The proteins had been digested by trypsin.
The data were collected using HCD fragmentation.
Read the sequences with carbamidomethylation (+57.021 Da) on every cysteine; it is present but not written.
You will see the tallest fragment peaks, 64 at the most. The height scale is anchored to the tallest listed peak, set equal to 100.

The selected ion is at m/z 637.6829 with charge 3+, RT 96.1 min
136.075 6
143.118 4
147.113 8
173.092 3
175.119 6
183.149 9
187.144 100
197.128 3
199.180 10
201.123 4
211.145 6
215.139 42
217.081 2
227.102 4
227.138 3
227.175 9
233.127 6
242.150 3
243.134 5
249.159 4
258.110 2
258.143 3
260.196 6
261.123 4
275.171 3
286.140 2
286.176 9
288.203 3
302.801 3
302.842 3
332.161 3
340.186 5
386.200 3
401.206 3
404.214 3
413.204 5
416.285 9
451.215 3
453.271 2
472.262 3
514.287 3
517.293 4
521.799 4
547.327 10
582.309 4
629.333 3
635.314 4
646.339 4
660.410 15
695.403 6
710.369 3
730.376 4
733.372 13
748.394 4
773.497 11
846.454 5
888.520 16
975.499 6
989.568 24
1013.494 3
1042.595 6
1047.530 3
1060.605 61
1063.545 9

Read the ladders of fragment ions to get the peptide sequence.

The precursor appears at m/z 637.6829 with charge 3+; its neutral mass is 1910.027 Da.

From a start of water plus a proton (19.018), the y ions read from the C-terminal end:
y1 147.113: +128.095 = K
y2 275.171: +128.058 = Q
y3 404.214: +129.043 = E
y4 517.293: +113.079 = L/I
y5 646.339: +129.046 = E
y6 733.372: +87.033 = S
y7 846.454: +113.082 = L/I
y8 975.499: +129.045 = E
Step from the last y ion to MH+: 935.54 = a gap, left open

For the b series, read from the N-terminus and start from a proton (1.007):
b2 227.175: +226.168 = maybe L/I + L/I
b4 453.271: +226.096 = possibly E + P
b5 582.309: +129.038 = E
b6 695.403: +113.094 = L/I

Joining the ladders at b 695.403 and y 975.499: 241.14 = possibly L/I + Q

Together the steps give <226.168><226.096>EL<241.14>ELSELEQK, with each open stretch written as its mass. Read L as L or I.

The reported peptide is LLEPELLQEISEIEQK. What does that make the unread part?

226.168: LL, 226.168 by calculation
226.096: EP, 226.095 by calculation
241.14: LQ, 241.143 by calculation
The whole peptide comes to 1910.025 Da, against 1910.027 measured.

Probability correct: 0.99
What each peak is: 147.113 -> y1 | 275.171 -> y2 | 404.214 -> y3 | 517.293 -> y4 | 646.339 -> y5 | 733.372 -> y6 | 846.454 -> y7 | 975.499 -> y8 | 227.175 -> b2 | 453.271 -> b4 | 582.309 -> b5 | 695.403 -> b6 | 258.143 -> y2-17 | 386.200 -> y3-18 | 199.180 -> a2
Another precursor seems to contribute: TLATDILMGVLK (2+, m/z 637.87): 215.139 -> b2 | 260.196 -> y2 | 286.176 -> b3 | 416.285 -> y4 | 547.327 -> y5 | 660.410 -> y6 | 773.497 -> y7 | 888.520 -> y8 | 989.568 -> y9 | 1060.605 -> y10